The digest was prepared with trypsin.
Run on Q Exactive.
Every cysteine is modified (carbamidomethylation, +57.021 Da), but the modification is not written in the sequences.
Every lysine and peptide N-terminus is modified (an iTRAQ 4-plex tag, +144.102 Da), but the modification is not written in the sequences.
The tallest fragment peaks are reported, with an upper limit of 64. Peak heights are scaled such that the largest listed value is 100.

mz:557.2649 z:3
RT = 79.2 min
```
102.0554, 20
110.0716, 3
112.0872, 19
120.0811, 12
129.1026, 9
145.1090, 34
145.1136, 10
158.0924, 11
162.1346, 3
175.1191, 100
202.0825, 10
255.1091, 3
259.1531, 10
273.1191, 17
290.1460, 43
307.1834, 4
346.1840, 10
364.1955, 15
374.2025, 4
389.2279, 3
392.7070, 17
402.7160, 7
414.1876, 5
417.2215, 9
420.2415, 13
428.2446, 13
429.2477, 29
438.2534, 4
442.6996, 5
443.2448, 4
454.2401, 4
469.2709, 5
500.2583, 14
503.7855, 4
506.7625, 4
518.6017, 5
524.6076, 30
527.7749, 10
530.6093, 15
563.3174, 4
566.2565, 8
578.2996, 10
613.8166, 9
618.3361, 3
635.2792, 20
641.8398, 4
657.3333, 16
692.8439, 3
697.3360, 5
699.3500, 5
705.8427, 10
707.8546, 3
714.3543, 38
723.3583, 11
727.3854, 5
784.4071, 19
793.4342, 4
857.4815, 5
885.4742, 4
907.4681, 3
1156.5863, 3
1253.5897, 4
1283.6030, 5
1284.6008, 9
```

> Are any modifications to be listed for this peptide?
Yes, it has phosphorylation on S7.

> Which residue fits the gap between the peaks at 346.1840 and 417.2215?
With a residue mass of 71.0371, alanine (A) matches the gap of 71.0375.

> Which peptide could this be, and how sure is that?
#1 NSATFKS(ph)FEDR	99%

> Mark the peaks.
102.0554: imm E
112.0872: imm R-NH3
120.0811: imm F
145.1090: intact tag
158.0924: y1-NH3
175.1191: y1
259.1531: b1
273.1191: y2-NH3
290.1460: y2
346.1840: b2
389.2279: a3
417.2215: b3
454.2401: y6-H3PO4++
469.2709: b6++
500.2583: b4-H2O
503.7855: b7-H3PO4++
524.6076: precursor-H3PO4+++
527.7749: y7-H3PO4++
566.2565: y4
578.2996: y8-H3PO4++
613.8166: y9-H3PO4++
635.2792: y5-H3PO4
641.8398: b9-H3PO4++
657.3333: y10-H3PO4++
699.3500: b10-H3PO4++
907.4681: y6-H3PO4

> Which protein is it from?
Tumor protein D54 (Tpd52l2, Q9CYZ2), residues 174 to 184.

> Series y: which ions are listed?
y1, y2 and y4.

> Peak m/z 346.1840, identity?
Identity of m/z 346.1840: b2 - the first 2 residues (NS), charge 1+.